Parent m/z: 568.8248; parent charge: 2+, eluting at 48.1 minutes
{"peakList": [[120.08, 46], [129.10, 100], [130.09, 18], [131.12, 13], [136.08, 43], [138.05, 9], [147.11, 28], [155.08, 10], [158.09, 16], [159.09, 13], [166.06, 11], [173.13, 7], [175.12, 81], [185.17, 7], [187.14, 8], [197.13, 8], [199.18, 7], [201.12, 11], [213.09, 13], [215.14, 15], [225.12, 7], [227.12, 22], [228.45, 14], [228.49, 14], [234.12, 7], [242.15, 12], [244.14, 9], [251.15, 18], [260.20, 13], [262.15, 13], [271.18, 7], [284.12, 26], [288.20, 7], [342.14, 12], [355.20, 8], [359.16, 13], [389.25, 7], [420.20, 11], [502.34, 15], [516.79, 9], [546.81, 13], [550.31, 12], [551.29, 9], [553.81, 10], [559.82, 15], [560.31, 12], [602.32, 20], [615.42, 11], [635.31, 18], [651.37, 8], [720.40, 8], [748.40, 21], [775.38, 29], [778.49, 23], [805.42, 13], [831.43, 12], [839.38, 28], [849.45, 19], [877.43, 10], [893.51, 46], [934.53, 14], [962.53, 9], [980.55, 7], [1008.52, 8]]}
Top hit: SRDYLLTLR (0.99)
Molecular formula: C50H85N15O15; Error: +0.1 ppm; Bonds covered: 7 of 8; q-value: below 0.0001; Organism: Homo sapiens; Neutral mass: 1135.635 Da; Stretches of unproven order: S1-R2
Fragment assignments: y1 175.12 | y7 893.51 | imm Y 136.08 | y6 778.49 | b2-NH3 227.12 | b6 748.40 | b7 849.45 | b5 635.31 | y1-NH3 158.09 | p-H2O^2+ 559.82 | y4 502.34 | a8 934.53 | p-NH3^2+ 560.31 | b3-NH3 342.14 | b7-H2O 831.43 | y5 615.42 | y8-NH3^2+ 516.79 | b8 962.53 | b2 244.14 | a6 720.40 | y2 288.20 | y3 389.25 | y2-NH3 271.18

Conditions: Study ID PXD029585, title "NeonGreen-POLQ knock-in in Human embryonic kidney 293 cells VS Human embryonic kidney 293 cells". This sample is of Homo sapiens origin. The digest was prepared with trypsin. Mass spectrometer: Orbitrap Exploris 480. Fragmentation method: HCD.